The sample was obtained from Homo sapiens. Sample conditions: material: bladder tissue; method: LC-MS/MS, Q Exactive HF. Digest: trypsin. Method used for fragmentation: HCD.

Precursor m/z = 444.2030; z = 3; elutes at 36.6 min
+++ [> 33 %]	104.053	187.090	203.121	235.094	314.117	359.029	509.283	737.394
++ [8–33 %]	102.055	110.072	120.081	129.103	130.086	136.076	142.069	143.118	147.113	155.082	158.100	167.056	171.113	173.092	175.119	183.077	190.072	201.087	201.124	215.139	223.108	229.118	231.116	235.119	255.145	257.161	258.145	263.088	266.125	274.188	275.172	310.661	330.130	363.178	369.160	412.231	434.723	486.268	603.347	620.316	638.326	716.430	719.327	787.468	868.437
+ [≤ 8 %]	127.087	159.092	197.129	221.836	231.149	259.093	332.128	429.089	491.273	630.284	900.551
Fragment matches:
a1+	102.055
M immonium	104.053
H immonium	110.072
y1-H2O+	129.103
y1-NH3+	130.086
y1+	147.113
a2+	173.092
b2-H2O+	183.077
b2+	201.087
VE-CO internal	201.124
MV-CO internal	203.121
VE internal	229.118
MV internal	231.116
MM-CO internal	235.094
PH internal	235.119
y4++	255.145
y2-H2O+	257.161
y2-NH3+	258.145
MM internal	263.088
HQ internal	266.125
y2+	275.172
y5-H2O++	310.661
b3-H2O+	314.117
b3+	332.128
PHQ internal	363.178
y3+	412.231
y7++	434.723
y4-H2O+	491.273
y4+	509.283
y5-H2O+	620.316
y5+	638.326
y6+	737.394
y7+	868.437
Hits:
1. EAMMMVEPHQK (confident)
Mass error: -0.6 ppm
Organism: Homo sapiens
Observed mass: 1329.587 Da
Stretches of unproven order: E1-A2
Probable second peptide in the scan: VAEELALEQAKK, charge 3, m/z 443.59; its peaks: b2+ 171.113, y5+ 603.347, y6+ 716.430, y7+ 787.468, y8+ 900.551